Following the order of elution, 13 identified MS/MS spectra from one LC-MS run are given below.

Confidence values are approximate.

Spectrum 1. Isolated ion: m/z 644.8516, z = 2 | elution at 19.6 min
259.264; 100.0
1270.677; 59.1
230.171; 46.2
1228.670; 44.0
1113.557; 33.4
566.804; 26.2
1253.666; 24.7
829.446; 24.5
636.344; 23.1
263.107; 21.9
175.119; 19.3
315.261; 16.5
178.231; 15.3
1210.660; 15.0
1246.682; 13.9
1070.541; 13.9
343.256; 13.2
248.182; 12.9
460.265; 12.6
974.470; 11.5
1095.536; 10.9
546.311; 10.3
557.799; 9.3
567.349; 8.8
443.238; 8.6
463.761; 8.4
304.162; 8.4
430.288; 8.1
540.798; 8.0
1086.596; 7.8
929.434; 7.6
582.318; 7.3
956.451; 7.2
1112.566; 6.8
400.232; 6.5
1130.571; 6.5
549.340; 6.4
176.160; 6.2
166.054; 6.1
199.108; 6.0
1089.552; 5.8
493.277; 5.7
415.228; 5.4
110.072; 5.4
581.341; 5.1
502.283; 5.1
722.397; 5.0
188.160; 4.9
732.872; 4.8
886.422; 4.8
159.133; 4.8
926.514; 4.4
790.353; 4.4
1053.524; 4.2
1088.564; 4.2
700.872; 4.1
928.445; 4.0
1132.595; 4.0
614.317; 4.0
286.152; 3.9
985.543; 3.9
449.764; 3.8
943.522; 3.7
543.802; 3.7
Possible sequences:
* [TMT6plex]-ISHFDRER (0.99)
PTMs: a TMT 6/10/11-plex tag on the N-terminus; Formula: C53[13C]4H90N17[15N]O16; Matched intensity: 30%; Bonds covered: 6 of 7; Species: Bacillus subtilis
Peak labels: 175.119 = y1; 304.162 = y2; 460.265 = y3; 343.256 = b1; 430.288 = b2; 567.349 = b3; 829.446 = b5; 415.228 = b5(2+); 985.543 = b6; 493.277 = b6(2+); 557.799 = b7(2+); 286.152 = y2-H2O; 443.238 = y3-NH3; 928.445 = y7-H2O; 929.434 = y7-NH3; 549.340 = b3-H2O; 315.261 = a1; 636.344 = p-NH3(2+); 110.072 = Imm-H; 230.171 = tag ion

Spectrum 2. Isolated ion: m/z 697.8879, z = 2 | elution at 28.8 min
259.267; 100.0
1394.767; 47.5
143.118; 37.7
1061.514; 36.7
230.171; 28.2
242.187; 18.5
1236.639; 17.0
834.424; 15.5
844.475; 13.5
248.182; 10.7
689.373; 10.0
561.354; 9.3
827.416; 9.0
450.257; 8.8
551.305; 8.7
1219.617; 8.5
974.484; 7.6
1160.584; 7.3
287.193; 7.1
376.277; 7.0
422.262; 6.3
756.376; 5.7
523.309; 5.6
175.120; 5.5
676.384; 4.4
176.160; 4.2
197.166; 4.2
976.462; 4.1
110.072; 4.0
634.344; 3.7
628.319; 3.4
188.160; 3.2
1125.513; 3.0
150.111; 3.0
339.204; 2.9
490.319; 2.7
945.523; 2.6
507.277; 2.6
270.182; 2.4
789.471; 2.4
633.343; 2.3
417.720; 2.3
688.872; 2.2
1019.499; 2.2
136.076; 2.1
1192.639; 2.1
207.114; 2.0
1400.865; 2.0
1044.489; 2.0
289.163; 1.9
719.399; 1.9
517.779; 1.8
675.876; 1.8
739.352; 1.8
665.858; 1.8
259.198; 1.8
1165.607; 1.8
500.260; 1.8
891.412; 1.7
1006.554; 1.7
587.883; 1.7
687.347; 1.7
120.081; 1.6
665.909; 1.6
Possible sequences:
* [TMT6plex]-GYTPADANK[TMT6plex] (0.99)
PTMs: a TMT 6/10/11-plex tag on the N-terminus and a TMT 6/10/11-plex tag on K9; Formula: C56[13C]8H101N13[15N]2O19; Matched intensity: 35%; Bonds covered: 7 of 8; Species: Bacillus subtilis
Peak labels: 376.277 = y1; 490.319 = y2; 561.354 = y3; 676.384 = y4; 844.475 = y6; 945.523 = y7; 287.193 = b1; 450.257 = b2; 551.305 = b3; 719.399 = b5; 834.424 = b6; 1019.499 = b8; 259.198 = a1; 422.262 = a2; 523.309 = a3; 689.373 = p-NH3(2+); 1394.767 = p; 136.076 = Imm-Y; 230.171 = tag ion

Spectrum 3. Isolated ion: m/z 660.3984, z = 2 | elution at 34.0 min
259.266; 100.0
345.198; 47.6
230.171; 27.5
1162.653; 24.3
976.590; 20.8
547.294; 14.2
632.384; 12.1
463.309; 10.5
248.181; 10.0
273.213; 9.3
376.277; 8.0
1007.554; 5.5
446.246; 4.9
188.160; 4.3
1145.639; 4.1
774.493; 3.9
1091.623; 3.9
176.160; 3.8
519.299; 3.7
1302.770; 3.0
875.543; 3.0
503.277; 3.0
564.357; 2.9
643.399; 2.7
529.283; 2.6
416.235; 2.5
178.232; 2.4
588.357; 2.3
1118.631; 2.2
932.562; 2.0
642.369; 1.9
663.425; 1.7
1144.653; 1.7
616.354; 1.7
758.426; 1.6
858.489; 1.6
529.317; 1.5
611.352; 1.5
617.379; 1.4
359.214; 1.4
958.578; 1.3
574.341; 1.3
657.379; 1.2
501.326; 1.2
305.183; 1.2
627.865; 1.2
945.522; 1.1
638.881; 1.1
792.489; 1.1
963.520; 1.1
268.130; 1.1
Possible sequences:
* [TMT6plex]-EGIQTVSK[TMT6plex] (0.90)
PTMs: a TMT 6/10/11-plex tag on the N-terminus and a TMT 6/10/11-plex tag on K8; Formula: C52[13C]8H104N12[15N]2O18; Matched intensity: 15%; Bonds covered: 7 of 7; Species: Bacillus subtilis
Peak labels: 376.277 = y1; 463.309 = y2; 663.425 = y4; 359.214 = b1; 416.235 = b2; 529.317 = b3; 657.379 = b4; 758.426 = b5; 501.326 = a3; 230.171 = tag ion
Likely interfering peptide: [TMT6plex]-NTTIPTSK[TMT6plex], charge 2, m/z 660.40; its peaks: 564.357 = y3; 774.493 = y5; 875.543 = y6; 976.590 = y7

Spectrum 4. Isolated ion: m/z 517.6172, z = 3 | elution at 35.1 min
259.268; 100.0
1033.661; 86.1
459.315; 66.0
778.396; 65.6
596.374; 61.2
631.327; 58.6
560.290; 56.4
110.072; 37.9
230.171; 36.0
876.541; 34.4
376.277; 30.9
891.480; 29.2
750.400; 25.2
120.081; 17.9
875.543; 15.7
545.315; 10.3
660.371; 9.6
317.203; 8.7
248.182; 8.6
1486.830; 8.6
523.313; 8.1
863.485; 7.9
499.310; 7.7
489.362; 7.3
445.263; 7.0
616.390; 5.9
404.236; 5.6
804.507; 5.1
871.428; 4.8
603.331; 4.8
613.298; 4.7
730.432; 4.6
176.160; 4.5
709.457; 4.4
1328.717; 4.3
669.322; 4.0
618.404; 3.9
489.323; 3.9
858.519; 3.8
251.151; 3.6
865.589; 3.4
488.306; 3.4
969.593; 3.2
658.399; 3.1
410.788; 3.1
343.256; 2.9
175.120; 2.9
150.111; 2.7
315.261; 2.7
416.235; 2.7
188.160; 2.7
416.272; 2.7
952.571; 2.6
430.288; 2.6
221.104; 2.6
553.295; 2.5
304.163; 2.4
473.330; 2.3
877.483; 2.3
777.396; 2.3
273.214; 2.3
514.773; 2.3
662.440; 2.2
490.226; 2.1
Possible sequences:
* [TMT6plex]-SQDAFLHM[Oxidation]K[TMT6plex] (0.99)
PTMs: a TMT 6/10/11-plex tag on the N-terminus, oxidation on M8 and a TMT 6/10/11-plex tag on K9; Formula: C63[13C]8H113N15[15N]2O19S; Matched intensity: 57%; Bonds covered: 8 of 8; Species: Bacillus subtilis
Peak labels: 376.277 = y1; 523.313 = y2; 660.371 = y3; 317.203 = b1; 445.263 = b2; 560.290 = b3; 631.327 = b4; 778.396 = b5; 891.480 = b6; 514.773 = b7(2+); 459.315 = y2-CH4SO; 596.374 = y3-CH4SO; 709.457 = y4-CH4SO; 603.331 = a4; 750.400 = a5; 863.485 = a6; 110.072 = Imm-H; 120.081 = Imm-F; 230.171 = tag ion

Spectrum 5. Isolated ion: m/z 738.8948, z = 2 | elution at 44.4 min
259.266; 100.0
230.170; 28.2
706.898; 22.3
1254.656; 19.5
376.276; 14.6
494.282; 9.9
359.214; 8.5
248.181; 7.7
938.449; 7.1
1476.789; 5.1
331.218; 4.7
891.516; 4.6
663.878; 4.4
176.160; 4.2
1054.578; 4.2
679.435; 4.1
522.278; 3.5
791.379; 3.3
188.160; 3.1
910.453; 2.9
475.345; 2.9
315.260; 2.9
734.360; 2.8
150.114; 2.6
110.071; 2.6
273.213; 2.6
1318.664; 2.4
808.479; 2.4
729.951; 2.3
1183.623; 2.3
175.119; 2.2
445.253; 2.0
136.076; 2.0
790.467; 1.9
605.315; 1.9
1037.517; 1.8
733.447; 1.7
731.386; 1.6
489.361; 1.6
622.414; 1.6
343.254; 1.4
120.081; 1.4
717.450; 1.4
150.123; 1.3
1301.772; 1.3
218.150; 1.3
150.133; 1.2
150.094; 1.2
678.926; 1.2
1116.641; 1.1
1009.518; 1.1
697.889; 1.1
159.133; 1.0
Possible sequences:
* [TMT6plex]-EYM[Oxidation]EGFVK[TMT6plex] (0.99)
PTMs: a TMT 6/10/11-plex tag on the N-terminus, oxidation on M3 and a TMT 6/10/11-plex tag on K8; Formula: C62[13C]8H107N11[15N]2O19S; Matched intensity: 43%; Bonds covered: 7 of 7; Species: Bacillus subtilis
Peak labels: 376.276 = y1; 475.345 = y2; 622.414 = y3; 679.435 = y4; 808.479 = y5; 359.214 = b1; 522.278 = b2; 790.467 = y5-H2O; 891.516 = y6-CH4SO; 1054.578 = y7-CH4SO; 605.315 = b3-CH4SO; 734.360 = b4-CH4SO; 791.379 = b5-CH4SO; 938.449 = b6-CH4SO; 1037.517 = b7-CH4SO; 331.218 = a1; 494.282 = a2; 706.898 = p-CH4SO(2+); 1476.789 = p; 120.081 = Imm-F; 136.076 = Imm-Y; 230.170 = tag ion

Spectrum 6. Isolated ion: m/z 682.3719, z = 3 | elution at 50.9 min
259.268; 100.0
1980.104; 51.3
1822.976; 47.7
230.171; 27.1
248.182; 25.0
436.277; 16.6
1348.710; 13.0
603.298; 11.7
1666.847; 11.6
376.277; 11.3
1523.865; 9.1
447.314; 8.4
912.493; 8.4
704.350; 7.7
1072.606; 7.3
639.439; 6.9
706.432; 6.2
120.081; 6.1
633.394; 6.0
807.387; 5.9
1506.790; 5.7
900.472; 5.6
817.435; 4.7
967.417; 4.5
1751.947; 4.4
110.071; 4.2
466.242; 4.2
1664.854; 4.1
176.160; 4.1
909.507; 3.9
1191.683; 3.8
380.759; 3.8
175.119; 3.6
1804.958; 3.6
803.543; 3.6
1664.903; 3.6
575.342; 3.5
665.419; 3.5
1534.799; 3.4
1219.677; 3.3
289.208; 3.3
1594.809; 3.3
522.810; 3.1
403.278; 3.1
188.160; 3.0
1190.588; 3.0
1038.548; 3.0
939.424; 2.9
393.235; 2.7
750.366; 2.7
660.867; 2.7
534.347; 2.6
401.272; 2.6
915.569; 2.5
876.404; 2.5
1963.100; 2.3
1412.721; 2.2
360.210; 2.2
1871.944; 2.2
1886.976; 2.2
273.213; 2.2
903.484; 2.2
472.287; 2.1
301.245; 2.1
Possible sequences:
* [TMT6plex]-SGM[Oxidation]K[TMT6plex]EEFEWAK[TMT6plex] (0.90)
PTMs: a TMT 6/10/11-plex tag on the N-terminus, oxidation on M3, a TMT 6/10/11-plex tag on K4 and a TMT 6/10/11-plex tag on K11; Formula: C84[13C]12H148N17[15N]3O26S; Matched intensity: 17%; Bonds covered: 5 of 10; Species: Bacillus subtilis
Peak labels: 376.277 = y1; 447.314 = y2; 633.394 = y3; 909.507 = y5; 1038.548 = y6; 1412.721 = b8; 1664.903 = y10-CH4SO; 1072.606 = b6-CH4SO; 1219.677 = b7-CH4SO; 1534.799 = b9-CH4SO; 289.208 = a1; 120.081 = Imm-F; 230.171 = tag ion

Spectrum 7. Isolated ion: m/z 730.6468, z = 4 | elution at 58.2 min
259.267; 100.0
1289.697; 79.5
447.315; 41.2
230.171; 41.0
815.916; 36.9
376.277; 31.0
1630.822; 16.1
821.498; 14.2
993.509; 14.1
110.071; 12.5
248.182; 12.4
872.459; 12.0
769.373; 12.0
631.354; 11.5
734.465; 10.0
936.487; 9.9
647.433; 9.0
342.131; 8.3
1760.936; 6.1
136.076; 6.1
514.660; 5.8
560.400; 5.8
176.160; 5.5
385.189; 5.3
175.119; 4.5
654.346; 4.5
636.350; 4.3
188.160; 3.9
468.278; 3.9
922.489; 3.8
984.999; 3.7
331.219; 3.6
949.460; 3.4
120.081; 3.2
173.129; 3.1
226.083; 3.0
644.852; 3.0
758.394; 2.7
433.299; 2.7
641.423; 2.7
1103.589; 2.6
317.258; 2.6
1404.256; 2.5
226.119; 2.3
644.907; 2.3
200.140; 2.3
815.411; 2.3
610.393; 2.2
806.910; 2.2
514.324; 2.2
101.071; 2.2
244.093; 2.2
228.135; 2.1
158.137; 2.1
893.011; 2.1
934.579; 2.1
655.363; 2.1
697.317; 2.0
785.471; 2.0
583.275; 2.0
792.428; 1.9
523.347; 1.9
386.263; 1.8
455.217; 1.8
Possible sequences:
* [TMT6plex]-THADDYK[TMT6plex]PEDLQNISSSIAK[TMT6plex] (0.99)
PTMs: a TMT 6/10/11-plex tag on the N-terminus, a TMT 6/10/11-plex tag on K7 and a TMT 6/10/11-plex tag on K20; Formula: C119[13C]12H210N29[15N]3O42; Matched intensity: 66%; Bonds covered: 16 of 19; Species: Bacillus subtilis
Peak labels: 376.277 = y1; 447.315 = y2; 560.400 = y3; 647.433 = y4; 734.465 = y5; 821.498 = y6; 934.579 = y7; 331.219 = b1; 468.278 = b2; 654.346 = b4; 769.373 = b5; 385.189 = b5(2+); 1289.697 = b7; 758.394 = b9(2+); 1630.822 = b10; 815.916 = b10(2+); 872.459 = b11(2+); 936.487 = b12(2+); 993.509 = b13(2+); 636.350 = b7-H2O(2+); 806.910 = b10-H2O(2+); 984.999 = b13-NH3(2+); 200.140 = int(NI-CO); 228.135 = int(NI); 342.131 = int(PED); 455.217 = int(PEDL); 583.275 = int(PEDLQ); 697.317 = int(PEDLQN); 101.071 = Imm-Q; 110.071 = Imm-H; 136.076 = Imm-Y; 230.171 = tag ion

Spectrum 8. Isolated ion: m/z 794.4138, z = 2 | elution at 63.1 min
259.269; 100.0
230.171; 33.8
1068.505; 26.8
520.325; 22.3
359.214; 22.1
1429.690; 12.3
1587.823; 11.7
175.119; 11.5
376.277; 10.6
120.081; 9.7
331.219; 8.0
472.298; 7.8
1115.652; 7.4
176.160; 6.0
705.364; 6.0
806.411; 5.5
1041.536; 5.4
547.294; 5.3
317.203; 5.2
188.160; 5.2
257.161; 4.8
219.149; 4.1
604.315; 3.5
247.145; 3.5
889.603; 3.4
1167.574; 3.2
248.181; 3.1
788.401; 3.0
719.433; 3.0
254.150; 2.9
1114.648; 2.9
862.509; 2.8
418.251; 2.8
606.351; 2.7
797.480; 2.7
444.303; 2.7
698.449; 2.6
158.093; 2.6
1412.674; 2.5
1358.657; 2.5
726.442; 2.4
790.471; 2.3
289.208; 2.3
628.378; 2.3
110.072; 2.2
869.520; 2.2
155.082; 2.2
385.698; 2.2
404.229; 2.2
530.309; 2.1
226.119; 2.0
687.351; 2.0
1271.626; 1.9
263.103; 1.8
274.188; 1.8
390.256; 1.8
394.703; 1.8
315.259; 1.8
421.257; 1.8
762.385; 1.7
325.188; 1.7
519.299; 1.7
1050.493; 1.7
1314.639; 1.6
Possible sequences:
* [TMT6plex]-STEGTTFDVFVR (0.99)
PTMs: a TMT 6/10/11-plex tag on the N-terminus; Formula: C68[13C]4H111N16[15N]O23; Matched intensity: 42%; Bonds covered: 10 of 11; Species: Bacillus subtilis
Peak labels: 175.119 = y1; 274.188 = y2; 421.257 = y3; 520.325 = y4; 1041.536 = y9; 1271.626 = y11; 317.203 = b1; 418.251 = b2; 547.294 = b3; 604.315 = b4; 705.364 = b5; 806.411 = b6; 1068.505 = b8; 1167.574 = b9; 1314.639 = b10; 158.093 = y1-NH3; 257.161 = y2-NH3; 404.229 = y3-NH3; 687.351 = b5-H2O; 788.401 = b6-H2O; 1050.493 = b8-H2O; 289.208 = a1; 390.256 = a2; 519.299 = a3; 1587.823 = p; 120.081 = Imm-F; 230.171 = tag ion

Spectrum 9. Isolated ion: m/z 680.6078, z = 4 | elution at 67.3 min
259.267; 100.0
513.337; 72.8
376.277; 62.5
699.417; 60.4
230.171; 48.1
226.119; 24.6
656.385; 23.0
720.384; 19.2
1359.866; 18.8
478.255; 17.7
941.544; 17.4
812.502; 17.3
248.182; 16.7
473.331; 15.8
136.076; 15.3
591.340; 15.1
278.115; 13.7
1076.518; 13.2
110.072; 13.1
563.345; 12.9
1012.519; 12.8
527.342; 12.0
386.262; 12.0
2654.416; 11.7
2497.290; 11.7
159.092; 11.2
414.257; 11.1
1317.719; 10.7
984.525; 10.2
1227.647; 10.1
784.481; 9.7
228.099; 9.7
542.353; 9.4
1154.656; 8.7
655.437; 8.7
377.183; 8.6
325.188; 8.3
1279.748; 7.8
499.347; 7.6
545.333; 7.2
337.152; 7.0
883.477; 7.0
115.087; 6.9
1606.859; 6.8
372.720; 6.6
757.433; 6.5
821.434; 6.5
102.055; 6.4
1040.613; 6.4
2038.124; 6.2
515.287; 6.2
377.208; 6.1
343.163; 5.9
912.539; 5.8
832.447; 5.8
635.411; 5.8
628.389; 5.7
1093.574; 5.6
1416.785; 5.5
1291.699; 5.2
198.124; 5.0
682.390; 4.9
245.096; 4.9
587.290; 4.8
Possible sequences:
* [TMT6plex]-MTIETGSEPQVYNVEIWHK[TMT6plex] (0.99)
PTMs: a TMT 6/10/11-plex tag on the N-terminus and a TMT 6/10/11-plex tag on K19; Formula: C117[13C]8H193N27[15N]2O36S; Matched intensity: 41%; Bonds covered: 9 of 18; Species: Bacillus subtilis
Peak labels: 376.277 = y1; 513.337 = y2; 699.417 = y3; 812.502 = y4; 941.544 = y5; 1040.613 = y6; 1154.656 = y7; 1317.719 = y8; 1416.785 = y9; 682.390 = y3-NH3; 325.188 = int(PQV); 343.163 = int(NVE); 377.183 = int(VYN); 102.055 = Imm-E; 110.072 = Imm-H; 136.076 = Imm-Y; 159.092 = Imm-W; 230.171 = tag ion

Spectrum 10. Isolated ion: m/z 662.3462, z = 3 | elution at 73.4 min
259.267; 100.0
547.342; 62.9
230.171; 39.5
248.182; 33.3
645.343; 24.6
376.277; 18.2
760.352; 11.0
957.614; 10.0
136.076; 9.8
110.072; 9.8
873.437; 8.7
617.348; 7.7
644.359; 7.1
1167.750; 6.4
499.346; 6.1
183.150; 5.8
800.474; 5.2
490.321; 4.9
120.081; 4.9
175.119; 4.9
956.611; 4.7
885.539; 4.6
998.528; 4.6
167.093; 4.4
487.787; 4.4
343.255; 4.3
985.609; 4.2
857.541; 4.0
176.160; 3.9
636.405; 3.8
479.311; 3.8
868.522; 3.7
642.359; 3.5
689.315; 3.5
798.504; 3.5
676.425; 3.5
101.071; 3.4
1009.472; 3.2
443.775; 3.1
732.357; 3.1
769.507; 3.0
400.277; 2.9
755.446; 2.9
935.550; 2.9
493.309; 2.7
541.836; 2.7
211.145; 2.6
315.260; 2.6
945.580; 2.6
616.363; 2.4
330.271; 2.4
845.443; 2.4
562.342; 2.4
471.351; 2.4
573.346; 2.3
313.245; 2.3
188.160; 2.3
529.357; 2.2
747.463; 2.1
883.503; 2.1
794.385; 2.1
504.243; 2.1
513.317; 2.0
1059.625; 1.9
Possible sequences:
* [TMT6plex]-LETINYEVAC[Carbamidomethyl]TISSR (0.90)
PTMs: a TMT 6/10/11-plex tag on the N-terminus and carbamidomethylation on C10; Formula: C82[13C]4H142N21[15N]O29S; Matched intensity: 14%; Bonds covered: 5 of 14; Species: Bacillus subtilis
Peak labels: 175.119 = y1; 794.385 = y7; 343.255 = b1; 573.346 = b3; 800.474 = b5; 315.260 = a1; 136.076 = Imm-Y; 230.171 = tag ion

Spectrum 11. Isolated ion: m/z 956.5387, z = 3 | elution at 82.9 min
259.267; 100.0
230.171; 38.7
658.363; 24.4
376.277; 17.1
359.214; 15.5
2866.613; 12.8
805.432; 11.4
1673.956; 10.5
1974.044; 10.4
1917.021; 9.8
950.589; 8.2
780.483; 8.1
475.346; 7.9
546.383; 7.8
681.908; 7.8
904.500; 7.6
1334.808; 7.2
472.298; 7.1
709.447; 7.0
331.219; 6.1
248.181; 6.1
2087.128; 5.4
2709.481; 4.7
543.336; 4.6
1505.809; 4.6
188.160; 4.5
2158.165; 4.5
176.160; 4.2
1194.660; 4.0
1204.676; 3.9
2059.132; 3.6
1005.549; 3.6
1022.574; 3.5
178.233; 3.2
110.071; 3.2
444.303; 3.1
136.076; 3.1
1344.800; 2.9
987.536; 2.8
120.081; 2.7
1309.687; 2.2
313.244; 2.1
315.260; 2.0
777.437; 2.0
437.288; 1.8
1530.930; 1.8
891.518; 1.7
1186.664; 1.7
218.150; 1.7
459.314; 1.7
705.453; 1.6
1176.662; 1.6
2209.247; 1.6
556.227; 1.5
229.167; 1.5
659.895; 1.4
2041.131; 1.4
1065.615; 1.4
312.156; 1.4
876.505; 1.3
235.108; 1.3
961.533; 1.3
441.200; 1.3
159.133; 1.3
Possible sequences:
* [TMT6plex]-EIADFVTK[TMT6plex]PVDEDGIAYAVK[TMT6plex] (0.99)
PTMs: a TMT 6/10/11-plex tag on the N-terminus, a TMT 6/10/11-plex tag on K8 and a TMT 6/10/11-plex tag on K20; Formula: C123[13C]12H214N25[15N]3O39; Matched intensity: 53%; Bonds covered: 17 of 19; Species: Bacillus subtilis
Peak labels: 376.277 = y1; 475.346 = y2; 546.383 = y3; 709.447 = y4; 780.483 = y5; 950.589 = y7; 1065.615 = y8; 1194.660 = y9; 1309.687 = y10; 1505.809 = y12; 359.214 = b1; 472.298 = b2; 543.336 = b3; 658.363 = b4; 805.432 = b5; 904.500 = b6; 1005.549 = b7; 681.908 = b8(2+); 1673.956 = b11; 987.536 = b7-H2O; 1344.800 = b8-H2O; 331.219 = a1; 444.303 = a2; 777.437 = a5; 876.505 = a6; 235.108 = int(AY); 312.156 = int(PVD); 441.200 = int(PVDE); 459.314 = int(TK[TMT6plex]); 556.227 = int(PVDED); 705.453 = int(FVTK[TMT6plex]); 120.081 = Imm-F; 136.076 = Imm-Y; 230.171 = tag ion

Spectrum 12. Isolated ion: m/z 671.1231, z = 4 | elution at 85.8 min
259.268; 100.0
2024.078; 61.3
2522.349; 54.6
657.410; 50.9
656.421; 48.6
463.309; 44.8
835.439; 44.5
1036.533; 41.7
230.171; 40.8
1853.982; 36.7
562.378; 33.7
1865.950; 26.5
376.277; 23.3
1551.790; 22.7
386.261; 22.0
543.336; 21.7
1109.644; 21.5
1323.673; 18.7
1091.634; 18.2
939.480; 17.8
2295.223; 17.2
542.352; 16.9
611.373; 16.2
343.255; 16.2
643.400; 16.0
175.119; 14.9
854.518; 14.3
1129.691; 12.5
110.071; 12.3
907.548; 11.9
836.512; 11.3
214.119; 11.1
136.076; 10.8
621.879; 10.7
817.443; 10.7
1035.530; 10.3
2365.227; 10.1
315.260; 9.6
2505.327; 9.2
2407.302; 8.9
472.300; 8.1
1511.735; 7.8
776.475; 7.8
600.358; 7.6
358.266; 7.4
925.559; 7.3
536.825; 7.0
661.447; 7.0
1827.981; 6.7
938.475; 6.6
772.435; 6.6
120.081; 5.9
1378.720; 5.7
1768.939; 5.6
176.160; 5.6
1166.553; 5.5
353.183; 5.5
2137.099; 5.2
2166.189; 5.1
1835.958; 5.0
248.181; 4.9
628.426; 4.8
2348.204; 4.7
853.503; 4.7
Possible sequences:
* [TMT6plex]-LEALPTATTLAEYSSQDVVSK[TMT6plex] (0.99)
PTMs: a TMT 6/10/11-plex tag on the N-terminus and a TMT 6/10/11-plex tag on K21; Formula: C113[13C]8H199N25[15N]2O40; Matched intensity: 31%; Bonds covered: 11 of 20; Species: Bacillus subtilis
Peak labels: 376.277 = y1; 463.309 = y2; 562.378 = y3; 661.447 = y4; 776.475 = y5; 343.255 = b1; 472.300 = b2; 543.336 = b3; 656.421 = b4; 854.518 = b6; 925.559 = b7; 358.266 = y1-H2O; 836.512 = b6-H2O; 907.548 = b7-H2O; 1109.644 = b9-H2O; 315.260 = a1; 628.426 = a4; 136.076 = Imm-Y; 230.171 = tag ion

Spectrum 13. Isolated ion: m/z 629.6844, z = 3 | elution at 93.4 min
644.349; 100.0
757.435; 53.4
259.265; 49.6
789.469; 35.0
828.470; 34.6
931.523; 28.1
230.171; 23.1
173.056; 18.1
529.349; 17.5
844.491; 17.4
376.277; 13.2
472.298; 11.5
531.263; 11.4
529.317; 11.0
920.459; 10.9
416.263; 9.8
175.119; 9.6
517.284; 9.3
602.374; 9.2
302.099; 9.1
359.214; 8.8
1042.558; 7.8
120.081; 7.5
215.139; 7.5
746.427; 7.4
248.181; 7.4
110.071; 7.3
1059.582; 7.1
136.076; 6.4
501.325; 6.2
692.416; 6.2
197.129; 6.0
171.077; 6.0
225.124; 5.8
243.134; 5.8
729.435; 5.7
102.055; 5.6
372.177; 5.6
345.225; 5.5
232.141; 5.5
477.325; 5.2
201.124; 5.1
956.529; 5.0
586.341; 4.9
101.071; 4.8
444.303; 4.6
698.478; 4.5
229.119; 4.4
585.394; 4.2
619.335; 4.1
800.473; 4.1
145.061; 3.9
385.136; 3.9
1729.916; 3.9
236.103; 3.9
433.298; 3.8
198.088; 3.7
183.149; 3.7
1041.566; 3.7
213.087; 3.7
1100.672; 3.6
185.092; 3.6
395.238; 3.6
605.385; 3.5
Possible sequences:
* [TMT6plex]-ELGDLAQSSLDLALGR (0.99)
PTMs: a TMT 6/10/11-plex tag on the N-terminus; Formula: C78[13C]4H140N21[15N]O28; Matched intensity: 59%; Bonds covered: 13 of 15; Species: Bacillus subtilis
Peak labels: 175.119 = y1; 232.141 = y2; 345.225 = y3; 416.263 = y4; 529.349 = y5; 844.491 = y8; 931.523 = y9; 1059.582 = y10; 359.214 = b1; 472.298 = b2; 529.317 = b3; 644.349 = b4; 757.435 = b5; 828.470 = b6; 956.529 = b7; 1041.566 = y10-H2O; 1042.558 = y10-NH3; 444.303 = a2; 501.325 = a3; 729.435 = a5; 800.473 = a6; 145.061 = int(GD-CO); 173.056 = int(GD); 201.124 = int(SL); 229.119 = int(DL); 101.071 = Imm-Q; 102.055 = Imm-E; 230.171 = tag ion

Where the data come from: The sample was obtained from Bacillus subtilis PY79. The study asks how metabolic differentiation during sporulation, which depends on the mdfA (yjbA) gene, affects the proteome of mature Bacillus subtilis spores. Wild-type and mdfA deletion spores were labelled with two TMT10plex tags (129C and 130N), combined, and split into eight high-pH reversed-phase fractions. Conditions of this sample: strain: PY79; material: mature spores; extract: high pH reversed-phase peptide fraction; fraction: 4. For digestion, trypsin was used. The spectra were recorded on Orbitrap Fusion.